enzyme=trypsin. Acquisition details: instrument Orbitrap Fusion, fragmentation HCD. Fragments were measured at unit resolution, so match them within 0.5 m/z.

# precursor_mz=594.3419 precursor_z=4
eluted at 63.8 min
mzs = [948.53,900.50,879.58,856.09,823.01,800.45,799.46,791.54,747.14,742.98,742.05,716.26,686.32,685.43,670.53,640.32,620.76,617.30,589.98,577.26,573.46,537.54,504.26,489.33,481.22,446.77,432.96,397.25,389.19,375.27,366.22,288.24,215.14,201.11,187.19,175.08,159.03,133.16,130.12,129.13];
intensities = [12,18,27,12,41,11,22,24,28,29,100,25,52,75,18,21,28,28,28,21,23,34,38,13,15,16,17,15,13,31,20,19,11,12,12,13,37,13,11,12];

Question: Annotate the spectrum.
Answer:
ion	m/z
y1	175.08
y3	375.27
y4	504.26
y5	617.30
y10 2+	577.26
y11 2+	620.76
y12 2+	685.43
y13 2+	742.05
y14 2+	791.54
y15 2+	856.09
y17 2+	948.53
y18 3+	670.53
y19 3+	716.26
b3	366.22
b7 2+	397.25
b8 2+	446.77
b15 2+	823.01
b16 2+	879.58
a2	201.11
precursor-H2O 4+	589.98

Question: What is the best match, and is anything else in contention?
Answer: LDHLGKEVLESRLPGILELSR (confidence 99%)

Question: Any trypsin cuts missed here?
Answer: Yes, 2: after K6 and R12.